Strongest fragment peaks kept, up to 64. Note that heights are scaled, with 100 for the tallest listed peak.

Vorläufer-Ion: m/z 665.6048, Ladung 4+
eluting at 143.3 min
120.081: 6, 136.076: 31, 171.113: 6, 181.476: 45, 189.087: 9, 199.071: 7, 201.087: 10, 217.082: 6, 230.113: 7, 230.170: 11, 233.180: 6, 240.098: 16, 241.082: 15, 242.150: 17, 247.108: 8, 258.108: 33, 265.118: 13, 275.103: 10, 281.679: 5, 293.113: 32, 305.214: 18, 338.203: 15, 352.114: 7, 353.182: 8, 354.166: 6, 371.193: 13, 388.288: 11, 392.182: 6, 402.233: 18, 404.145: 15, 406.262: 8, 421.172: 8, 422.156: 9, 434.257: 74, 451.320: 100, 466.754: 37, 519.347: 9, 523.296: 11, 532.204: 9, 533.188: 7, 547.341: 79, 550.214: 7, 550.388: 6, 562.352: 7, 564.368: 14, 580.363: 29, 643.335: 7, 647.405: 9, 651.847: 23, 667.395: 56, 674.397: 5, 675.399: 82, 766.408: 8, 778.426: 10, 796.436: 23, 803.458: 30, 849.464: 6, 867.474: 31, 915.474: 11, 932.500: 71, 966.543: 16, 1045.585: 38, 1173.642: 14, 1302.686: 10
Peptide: [+304.2071]-ELQQELQEYEVVAESEK[+304.2071]
Probability correct: 0.99
Modifications: a TMTpro tag on the N-terminus and a TMTpro tag on K17; Calculated mass: 2658.3885 Da; Mass error: +0.6 ppm; Matched intensity: 78%; Source protein: Synapse-associated protein 1 (Syap1, Q9D5V6); Protein positions: 333-349; Protein's organism: Mus musculus; Residues whose order the peaks leave open: Y9-V11
Matched peaks: 136.076 is imm Y | 171.113 is int(VA) | 189.087 is int(ES-28) | 199.071 is int(ES-18) | 201.087 is int(AE) | 217.082 is int(ES) | 230.113 is int(QE-28) | 240.098 is int(QE-18) | 242.150 is int(LQ) | 258.108 is int(QE) | 265.118 is int(EY-28) | 275.103 is int(EY-18) | 281.679 is y2-18^2 | 293.113 is int(EY) | 305.214 is tag ion | 353.182 is int(QEL-18) | 371.193 is int(QEL) | 392.182 is int(YEV) | 404.145 is int(EYE-18) | 406.262 is a1 | 421.172 is int(QEY) | 422.156 is int(EYE) | 434.257 is b1 | 451.320 is y1 | 519.347 is a2 | 547.341 is b2 | 550.214 is int(QEYE) | 562.352 is y2-18 | 580.363 is y2 | 647.405 is a3 | 667.395 is y3 | 675.399 is b3 | 778.426 is y4-18 | 796.436 is y4 | 803.458 is b4 | 849.464 is y5-18 | 867.474 is y5 | 915.474 is b5-17 | 932.500 is b5 | 966.543 is y6 | 1045.585 is b6 | 1173.642 is b7 | 1302.686 is b8

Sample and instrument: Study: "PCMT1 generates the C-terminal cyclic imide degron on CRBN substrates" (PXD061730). Species in the dataset: Homo sapiens and Mus musculus. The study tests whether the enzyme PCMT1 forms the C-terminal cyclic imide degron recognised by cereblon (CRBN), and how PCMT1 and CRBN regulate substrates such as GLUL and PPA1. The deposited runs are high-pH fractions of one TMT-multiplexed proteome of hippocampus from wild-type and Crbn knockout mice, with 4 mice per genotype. Sample conditions: run type: fraction series; material: hippocampus; tmt channels: wild type and Crbn knockout mice (4 each); fraction: 10. The enzyme used for digestion was trypsin. The measurements used Orbitrap Eclipse as the mass spectrometer and HCD for fragmentation.